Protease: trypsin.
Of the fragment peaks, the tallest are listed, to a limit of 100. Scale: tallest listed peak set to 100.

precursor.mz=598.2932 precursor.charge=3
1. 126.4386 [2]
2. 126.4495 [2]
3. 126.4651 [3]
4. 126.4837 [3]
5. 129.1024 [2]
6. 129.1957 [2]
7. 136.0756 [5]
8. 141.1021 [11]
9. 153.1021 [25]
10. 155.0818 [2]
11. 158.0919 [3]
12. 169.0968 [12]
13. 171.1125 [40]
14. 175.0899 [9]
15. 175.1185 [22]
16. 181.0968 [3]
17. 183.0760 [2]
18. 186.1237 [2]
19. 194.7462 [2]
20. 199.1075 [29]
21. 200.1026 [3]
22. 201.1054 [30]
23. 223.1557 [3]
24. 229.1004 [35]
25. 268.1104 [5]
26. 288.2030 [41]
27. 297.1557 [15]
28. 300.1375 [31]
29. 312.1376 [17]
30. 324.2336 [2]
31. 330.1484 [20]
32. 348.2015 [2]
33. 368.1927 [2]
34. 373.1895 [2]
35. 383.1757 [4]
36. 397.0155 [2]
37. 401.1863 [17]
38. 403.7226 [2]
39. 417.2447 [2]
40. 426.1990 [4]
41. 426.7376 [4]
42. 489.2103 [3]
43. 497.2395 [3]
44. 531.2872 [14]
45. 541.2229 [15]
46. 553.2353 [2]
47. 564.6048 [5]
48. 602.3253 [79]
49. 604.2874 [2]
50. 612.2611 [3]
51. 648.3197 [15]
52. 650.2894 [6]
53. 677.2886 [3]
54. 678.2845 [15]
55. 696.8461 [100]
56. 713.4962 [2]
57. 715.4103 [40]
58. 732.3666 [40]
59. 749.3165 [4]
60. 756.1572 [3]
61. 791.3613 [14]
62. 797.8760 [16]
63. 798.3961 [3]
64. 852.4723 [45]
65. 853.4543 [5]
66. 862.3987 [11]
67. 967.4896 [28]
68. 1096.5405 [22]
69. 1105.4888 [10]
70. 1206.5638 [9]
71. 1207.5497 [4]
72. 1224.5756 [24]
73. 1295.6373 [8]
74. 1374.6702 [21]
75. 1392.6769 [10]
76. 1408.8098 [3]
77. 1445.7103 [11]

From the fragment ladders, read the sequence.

The precursor has m/z 598.2932 and charge 3+, which gives a neutral mass of 1791.858 Da.

From the C-terminus, the y series, with water plus one proton (19.018) as its origin:
y1 175.1185: +156.1007 = R
y2 288.2030: +113.0845 = L/I
y3 417.2447: +129.0417 = E
y4 531.2872: +114.0425 = N
y5 602.3253: +71.0381 = A
y6 715.4103: +113.0850 = L/I
y7 852.4723: +137.0620 = H
y8 967.4896: +115.0173 = D
y9 1096.5405: +129.0509 = E
y11 1295.6373: +199.0968 = possibly A + Q
y12 1392.6769: +97.0396 = P
Subtract the last y ion from the whole peptide (MH+): 400.19 = an unread stretch

With a proton (1.007) as the starting point, the b ladder from the N-terminus reads:
b2 199.1075: +198.1002 = possibly P + T
b3 330.1484: +131.0409 = M
b4 401.1863: +71.0379 = A

So far the sequence reads [198.1002 Da]MAP[199.0968 Da]EDHLANELR, with masses in place of the unread parts. I and L are not distinguished.

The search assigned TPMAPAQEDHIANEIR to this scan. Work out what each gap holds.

The gap of 198.1002 is TP, calculated 198.100.
The gap of 199.0968 is AQ, calculated 199.096.
Peptide mass: 1791.857 Da (calculated).

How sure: 99%
Peak labels:
AP-CO internal	141.10
y1-NH3	158.09
AP internal	169.10
a2	171.11
y1	175.12
b2-H2O	181.10
b2	199.11
AQ internal	200.10
PM-CO internal	201.11
PM internal	229.10
y2	288.20
PAQ internal	297.16
PMA internal	300.14
b3-H2O	312.14
b3	330.15
APAQ internal	368.19
a4	373.19
b4-H2O	383.18
b4	401.19
y3	417.24
PAQE internal	426.20
y7++	426.74
y4	531.29
PAQED internal	541.22
y5	602.33
y10-NH3++	604.29
y11++	648.32
PAQEDH internal	678.28
y12++	696.85
y6	715.41
y13++	732.37
y14++	797.88
y7	852.47
y8	967.49
y9	1096.54
y11	1295.64
y12-H2O	1374.67
y12	1392.68
y13-H2O	1445.71